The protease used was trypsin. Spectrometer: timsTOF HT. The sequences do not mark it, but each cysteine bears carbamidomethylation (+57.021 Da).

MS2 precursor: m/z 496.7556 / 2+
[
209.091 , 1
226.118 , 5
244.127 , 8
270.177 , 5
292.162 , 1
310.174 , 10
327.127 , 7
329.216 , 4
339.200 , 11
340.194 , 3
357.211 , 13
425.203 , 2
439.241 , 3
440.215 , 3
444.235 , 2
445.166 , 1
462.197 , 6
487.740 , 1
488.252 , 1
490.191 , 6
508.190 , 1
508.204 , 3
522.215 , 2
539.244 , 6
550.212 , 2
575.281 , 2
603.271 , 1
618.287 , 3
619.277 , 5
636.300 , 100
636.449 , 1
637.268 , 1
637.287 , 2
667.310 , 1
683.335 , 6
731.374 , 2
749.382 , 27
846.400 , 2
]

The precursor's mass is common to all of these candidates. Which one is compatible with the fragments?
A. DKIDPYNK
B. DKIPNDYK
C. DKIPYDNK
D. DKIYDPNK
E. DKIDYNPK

Candidate B, DKIPNDYK.

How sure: 99%
Assigned peaks: 226.118 [b2-H2O] | 244.127 [b2] | 310.174 [y2] | 327.127 [internal-PND] | 329.216 [a3] | 339.200 [b3-H2O] | 357.211 [b3] | 425.203 [y3] | 439.241 [y7(2+)] | 440.215 [internal-IPND] | 490.191 [internal-PNDY] | 522.215 [y4-NH3] | 539.244 [y4] | 618.287 [y5-H2O] | 619.277 [y5-NH3] | 636.300 [y5] | 683.335 [b6] | 731.374 [y6-H2O] | 749.382 [y6] | 846.400 [b7]